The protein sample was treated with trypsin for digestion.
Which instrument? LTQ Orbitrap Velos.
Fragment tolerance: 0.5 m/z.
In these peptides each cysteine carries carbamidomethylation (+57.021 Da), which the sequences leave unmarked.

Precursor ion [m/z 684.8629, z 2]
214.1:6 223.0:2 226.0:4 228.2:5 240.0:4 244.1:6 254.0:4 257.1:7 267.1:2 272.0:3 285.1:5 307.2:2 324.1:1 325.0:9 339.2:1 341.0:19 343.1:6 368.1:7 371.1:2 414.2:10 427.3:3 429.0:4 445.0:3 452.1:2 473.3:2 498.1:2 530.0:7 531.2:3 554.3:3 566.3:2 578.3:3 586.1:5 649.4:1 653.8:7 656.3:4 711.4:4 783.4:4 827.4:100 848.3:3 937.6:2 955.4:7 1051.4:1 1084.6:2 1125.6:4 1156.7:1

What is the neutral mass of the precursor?
1367.711 Da; that is (m/z − 1.00728) times 2.

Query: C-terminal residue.
Lysine, written K.

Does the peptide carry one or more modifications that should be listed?
No reportable modification.

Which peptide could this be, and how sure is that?
AAAAEKPAEGSAAPK
Certainty: 99%

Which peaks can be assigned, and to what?
244.1	y2
473.3	y5
827.4	y9
1084.6	y11
578.3	y12²⁺
214.1	b3
285.1	b4
414.2	b5
1125.6	b13
267.1	b4-H2O
257.1	a4

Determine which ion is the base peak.
Assignment for m/z 827.4: y9, i.e. the last 9 residues (PAEGSAAPK), charge 1+.